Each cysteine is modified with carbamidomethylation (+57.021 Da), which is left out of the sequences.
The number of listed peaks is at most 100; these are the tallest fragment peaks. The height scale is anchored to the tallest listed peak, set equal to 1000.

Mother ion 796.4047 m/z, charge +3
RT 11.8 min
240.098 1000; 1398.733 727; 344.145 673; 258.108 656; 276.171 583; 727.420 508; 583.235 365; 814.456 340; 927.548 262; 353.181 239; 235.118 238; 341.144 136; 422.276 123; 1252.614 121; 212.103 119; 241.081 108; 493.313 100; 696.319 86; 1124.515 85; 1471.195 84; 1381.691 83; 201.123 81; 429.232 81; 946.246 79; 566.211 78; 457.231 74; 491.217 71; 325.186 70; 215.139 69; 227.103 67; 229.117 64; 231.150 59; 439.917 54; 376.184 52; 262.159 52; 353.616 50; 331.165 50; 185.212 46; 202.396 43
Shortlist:
#1 EQLDDIFKPENMLSPHAFKK (high)
Modifications: none
Precursor error: -2.9 ppm
Cleavages seen: 6 of 19
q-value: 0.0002
Species: Helicobacter pylori
Fragment ions:
internal LS: 201.123
internal PE: 227.103
internal LD: 229.117
internal PH: 235.118
b2-H2O: 240.098
b2-NH3: 241.081
b2: 258.108
internal FK: 276.171
internal PEN: 341.144
internal LDD: 344.145
b3-H2O: 353.181
internal DIF: 376.184
y3: 422.276
internal LDDI: 457.231
internal DDIF: 491.217
y4: 493.313
b5-H2O: 583.235
b6-H2O: 696.319
y6: 727.420
y7: 814.456
y8: 927.548
y12-NH3: 1381.691

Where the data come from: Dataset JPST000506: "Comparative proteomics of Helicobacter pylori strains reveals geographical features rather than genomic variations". Experimental condition: organism: Helicobacter pylori. Digest: trypsin.